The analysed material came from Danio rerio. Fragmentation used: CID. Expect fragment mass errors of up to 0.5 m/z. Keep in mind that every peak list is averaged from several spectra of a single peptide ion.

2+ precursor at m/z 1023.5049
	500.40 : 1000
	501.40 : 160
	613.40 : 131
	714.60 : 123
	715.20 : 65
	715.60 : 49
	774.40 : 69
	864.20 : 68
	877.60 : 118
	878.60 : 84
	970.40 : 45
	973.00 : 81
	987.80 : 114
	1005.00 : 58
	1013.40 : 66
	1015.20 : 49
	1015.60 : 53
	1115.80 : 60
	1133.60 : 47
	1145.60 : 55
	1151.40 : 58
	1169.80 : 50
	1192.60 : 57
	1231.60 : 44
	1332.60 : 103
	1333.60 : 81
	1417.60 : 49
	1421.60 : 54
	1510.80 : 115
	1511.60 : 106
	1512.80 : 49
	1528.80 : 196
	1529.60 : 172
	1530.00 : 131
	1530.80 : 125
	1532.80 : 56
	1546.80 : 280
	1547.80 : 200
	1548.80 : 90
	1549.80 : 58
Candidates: {"STQTFSTTDSLYTIPVER": 0.90}
PTMs: none
Monoisotopic mass: 2044.9953 Da
Bonds covered: 5 of 17
Order not shown by the fragments: S1-T8, D9-L11, P15-R18
Peak labels: y4 = 500.40, b14 = 1546.80, b14 isotope = 1547.80, b14-H2O = 1528.80, y4 isotope = 501.40, y5 = 613.40, y6 = 714.60, y7 = 877.60, b12 = 1332.60, y7 isotope = 878.60, b12 isotope = 1333.60, y10 = 1192.60, b11 = 1169.80